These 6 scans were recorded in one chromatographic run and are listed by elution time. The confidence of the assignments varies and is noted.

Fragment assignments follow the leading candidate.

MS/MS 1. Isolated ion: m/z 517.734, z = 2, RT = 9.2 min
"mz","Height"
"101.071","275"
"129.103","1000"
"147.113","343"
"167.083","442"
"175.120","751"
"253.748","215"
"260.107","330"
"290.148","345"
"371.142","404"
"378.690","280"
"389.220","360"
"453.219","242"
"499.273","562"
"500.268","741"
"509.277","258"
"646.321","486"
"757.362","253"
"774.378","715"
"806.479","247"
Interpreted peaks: 101.071 is immonium Q, 175.120 is y_1, 260.107 is int MQ, 290.148 is y_2, 371.142 is b_3-18, 378.690 is y_6-18^2, 389.220 is y_3, 453.219 is y_7^2, 646.321 is y_5, 757.362 is y_6-17, 774.378 is y_6
Shortlist:
  EMQQEVDR (prob. 0.98)

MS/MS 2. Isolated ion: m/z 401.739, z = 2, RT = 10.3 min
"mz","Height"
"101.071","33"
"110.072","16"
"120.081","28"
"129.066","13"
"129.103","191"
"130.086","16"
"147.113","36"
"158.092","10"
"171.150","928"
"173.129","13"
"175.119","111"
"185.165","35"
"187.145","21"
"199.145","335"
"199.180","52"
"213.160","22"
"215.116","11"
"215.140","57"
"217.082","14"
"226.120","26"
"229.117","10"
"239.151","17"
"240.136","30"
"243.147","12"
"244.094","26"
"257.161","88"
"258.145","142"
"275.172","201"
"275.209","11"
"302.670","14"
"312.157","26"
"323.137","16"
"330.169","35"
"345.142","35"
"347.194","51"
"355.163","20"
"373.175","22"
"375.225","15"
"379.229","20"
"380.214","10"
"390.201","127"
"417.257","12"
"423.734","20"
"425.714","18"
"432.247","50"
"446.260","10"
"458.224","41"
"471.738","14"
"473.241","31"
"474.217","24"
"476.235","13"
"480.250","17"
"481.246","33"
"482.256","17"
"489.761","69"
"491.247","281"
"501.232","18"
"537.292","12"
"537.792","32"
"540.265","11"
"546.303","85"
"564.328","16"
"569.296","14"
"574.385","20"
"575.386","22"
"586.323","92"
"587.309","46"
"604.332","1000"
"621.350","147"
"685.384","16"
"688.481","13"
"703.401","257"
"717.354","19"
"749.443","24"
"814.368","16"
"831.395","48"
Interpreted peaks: 129.103 is y_1-18, 130.086 is y_1-17, 147.113 is y_1, 171.150 is a_2, 185.165 is int VL-28, 199.145 is b_2, 213.160 is int VL, 302.670 is y_6^2, 345.142 is int EGTG, 473.241 is y_5-18, 474.217 is y_5-17, 491.247 is y_5, 586.323 is y_6-18, 587.309 is y_6-17, 604.332 is y_6, 685.384 is y_7-18, 703.401 is y_7
Shortlist:
  VVLEGTGK (prob. 0.60)

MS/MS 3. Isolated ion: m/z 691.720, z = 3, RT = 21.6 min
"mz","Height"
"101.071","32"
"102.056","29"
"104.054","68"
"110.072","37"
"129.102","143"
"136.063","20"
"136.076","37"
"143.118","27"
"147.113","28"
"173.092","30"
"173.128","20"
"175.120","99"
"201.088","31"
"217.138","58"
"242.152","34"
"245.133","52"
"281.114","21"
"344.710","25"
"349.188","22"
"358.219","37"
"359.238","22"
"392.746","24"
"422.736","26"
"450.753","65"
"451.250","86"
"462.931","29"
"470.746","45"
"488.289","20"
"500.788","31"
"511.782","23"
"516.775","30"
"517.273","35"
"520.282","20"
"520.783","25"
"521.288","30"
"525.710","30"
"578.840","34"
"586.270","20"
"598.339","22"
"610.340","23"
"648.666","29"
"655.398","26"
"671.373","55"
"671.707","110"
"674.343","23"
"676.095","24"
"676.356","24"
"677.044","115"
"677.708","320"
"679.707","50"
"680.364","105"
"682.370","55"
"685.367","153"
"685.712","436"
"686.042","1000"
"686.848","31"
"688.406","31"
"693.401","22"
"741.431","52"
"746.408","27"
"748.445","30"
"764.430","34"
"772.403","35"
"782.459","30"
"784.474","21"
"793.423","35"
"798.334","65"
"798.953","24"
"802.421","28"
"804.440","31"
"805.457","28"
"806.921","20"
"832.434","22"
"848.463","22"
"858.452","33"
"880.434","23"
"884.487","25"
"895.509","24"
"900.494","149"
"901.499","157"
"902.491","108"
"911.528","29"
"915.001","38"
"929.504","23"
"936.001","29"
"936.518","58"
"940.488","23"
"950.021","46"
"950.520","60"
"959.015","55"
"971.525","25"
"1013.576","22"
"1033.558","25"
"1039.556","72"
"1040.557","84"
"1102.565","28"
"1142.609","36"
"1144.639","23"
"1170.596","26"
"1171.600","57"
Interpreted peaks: 102.056 is immonium E, 104.054 is immonium M, 175.120 is y_1, 217.138 is a_2, 245.133 is b_2, 358.219 is b_3, 359.238 is y_3, 422.736 is y_7^2, 488.289 is y_4, 500.788 is y_8^2, 578.840 is y_9^2, 610.340 is y_15^3, 685.367 is y_11-17^2, 685.712 is parent-18^3, 686.042 is parent-17^3, 693.401 is b_11^2, 793.423 is b_13^2, 858.452 is y_14^2, 915.001 is y_15^2, 950.021 is b_16^2, 950.520 is b_16^2 13C
Shortlist:
  MILLSETERRRAEEIAR (prob. 0.50)

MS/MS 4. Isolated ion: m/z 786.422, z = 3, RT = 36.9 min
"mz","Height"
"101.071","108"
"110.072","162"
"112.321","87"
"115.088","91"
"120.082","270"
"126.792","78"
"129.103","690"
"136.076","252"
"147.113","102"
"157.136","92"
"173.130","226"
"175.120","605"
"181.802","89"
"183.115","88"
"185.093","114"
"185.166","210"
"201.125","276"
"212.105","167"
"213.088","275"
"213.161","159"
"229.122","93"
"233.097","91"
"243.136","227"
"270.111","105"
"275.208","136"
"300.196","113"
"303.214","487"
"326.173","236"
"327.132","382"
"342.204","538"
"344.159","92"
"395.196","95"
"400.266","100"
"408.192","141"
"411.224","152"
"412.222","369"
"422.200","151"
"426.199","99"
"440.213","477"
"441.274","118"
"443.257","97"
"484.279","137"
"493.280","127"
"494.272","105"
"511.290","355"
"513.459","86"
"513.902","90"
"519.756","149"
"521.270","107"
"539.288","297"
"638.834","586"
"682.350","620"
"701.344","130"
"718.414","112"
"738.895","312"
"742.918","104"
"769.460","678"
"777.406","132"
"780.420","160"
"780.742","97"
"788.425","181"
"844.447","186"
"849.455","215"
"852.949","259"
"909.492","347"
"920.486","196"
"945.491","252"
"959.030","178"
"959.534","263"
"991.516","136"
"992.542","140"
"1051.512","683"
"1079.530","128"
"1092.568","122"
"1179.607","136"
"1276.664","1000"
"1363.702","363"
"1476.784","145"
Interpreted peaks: none made
Shortlist: no confident match

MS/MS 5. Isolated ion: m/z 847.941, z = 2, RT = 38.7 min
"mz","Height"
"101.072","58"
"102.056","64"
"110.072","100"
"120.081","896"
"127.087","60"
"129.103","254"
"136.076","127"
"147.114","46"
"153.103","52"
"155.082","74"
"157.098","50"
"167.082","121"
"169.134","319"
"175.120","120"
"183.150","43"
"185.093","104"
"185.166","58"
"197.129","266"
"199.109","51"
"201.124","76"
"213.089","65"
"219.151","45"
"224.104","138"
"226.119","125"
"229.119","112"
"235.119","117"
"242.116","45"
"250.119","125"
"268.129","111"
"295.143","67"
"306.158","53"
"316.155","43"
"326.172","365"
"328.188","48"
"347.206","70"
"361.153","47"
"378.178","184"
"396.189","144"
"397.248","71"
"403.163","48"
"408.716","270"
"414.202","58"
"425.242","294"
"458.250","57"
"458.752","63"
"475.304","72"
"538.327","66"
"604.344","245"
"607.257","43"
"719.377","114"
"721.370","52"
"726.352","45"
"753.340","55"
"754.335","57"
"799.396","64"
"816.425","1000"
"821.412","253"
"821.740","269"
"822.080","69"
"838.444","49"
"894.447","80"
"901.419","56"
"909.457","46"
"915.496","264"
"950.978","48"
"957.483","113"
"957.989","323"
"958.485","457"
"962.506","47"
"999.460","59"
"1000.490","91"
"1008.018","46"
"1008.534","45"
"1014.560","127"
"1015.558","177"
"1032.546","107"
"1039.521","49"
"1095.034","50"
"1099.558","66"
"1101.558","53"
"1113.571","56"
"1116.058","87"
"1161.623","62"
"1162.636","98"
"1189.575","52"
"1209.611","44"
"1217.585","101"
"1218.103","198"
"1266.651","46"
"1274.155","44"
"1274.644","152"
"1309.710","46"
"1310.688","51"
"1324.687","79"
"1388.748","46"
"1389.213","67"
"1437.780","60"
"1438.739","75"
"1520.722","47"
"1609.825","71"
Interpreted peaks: none made
Shortlist: unknown
Several fragments fit a peptide of similar m/z: AGPSTPVEVLGFSEVPHAGDQFFVVPDEKTAR, charge 4, m/z 846.68; its peaks: 175.120 is y_1, 226.119 is b_3, 347.206 is y_3, 414.202 is b_5, 604.344 is y_5, 816.425 is y_7, 915.496 is y_8, 1008.534 is b_11, 1014.560 is y_9, 1161.623 is y_10

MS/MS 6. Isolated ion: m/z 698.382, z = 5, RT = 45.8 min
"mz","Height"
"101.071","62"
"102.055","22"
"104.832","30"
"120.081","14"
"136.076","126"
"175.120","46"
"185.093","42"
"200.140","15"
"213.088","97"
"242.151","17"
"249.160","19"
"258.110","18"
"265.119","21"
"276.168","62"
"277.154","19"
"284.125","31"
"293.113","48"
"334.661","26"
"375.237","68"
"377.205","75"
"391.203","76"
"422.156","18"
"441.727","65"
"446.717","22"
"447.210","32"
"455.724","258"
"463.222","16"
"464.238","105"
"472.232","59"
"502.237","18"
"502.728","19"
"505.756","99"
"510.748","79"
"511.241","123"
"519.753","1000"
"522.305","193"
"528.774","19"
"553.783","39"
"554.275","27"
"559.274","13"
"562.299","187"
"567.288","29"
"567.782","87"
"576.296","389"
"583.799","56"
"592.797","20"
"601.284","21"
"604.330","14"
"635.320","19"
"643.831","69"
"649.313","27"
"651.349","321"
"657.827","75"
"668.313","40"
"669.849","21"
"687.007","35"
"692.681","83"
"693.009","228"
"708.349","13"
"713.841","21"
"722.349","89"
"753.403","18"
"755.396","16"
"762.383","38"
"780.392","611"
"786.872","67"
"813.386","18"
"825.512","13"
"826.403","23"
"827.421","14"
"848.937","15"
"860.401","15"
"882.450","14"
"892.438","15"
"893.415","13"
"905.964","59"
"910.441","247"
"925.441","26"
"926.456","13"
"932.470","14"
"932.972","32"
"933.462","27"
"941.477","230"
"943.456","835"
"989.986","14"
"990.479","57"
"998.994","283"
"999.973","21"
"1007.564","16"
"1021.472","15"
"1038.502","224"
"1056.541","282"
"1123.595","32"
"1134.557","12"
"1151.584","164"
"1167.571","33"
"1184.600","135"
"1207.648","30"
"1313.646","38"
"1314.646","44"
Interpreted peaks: none made
Shortlist: not identified

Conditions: The analysed material came from Desulfofundulus sp. TPOSR. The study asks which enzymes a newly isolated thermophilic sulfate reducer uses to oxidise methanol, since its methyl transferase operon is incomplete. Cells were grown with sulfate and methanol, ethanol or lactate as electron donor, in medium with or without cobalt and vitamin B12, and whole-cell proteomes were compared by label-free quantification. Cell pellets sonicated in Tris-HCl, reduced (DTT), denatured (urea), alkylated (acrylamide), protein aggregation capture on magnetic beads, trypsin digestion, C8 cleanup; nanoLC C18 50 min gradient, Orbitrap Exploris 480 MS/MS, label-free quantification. The sample: strain: TPOSR (DSM 110707); genome: GCF_011393055.1; material: cells; treatment: lactate (20 mM) as electron donor; time: mid-exponential phase. Cleavage enzyme: trypsin. Instrument = Orbitrap Exploris 480; fragmentation = HCD.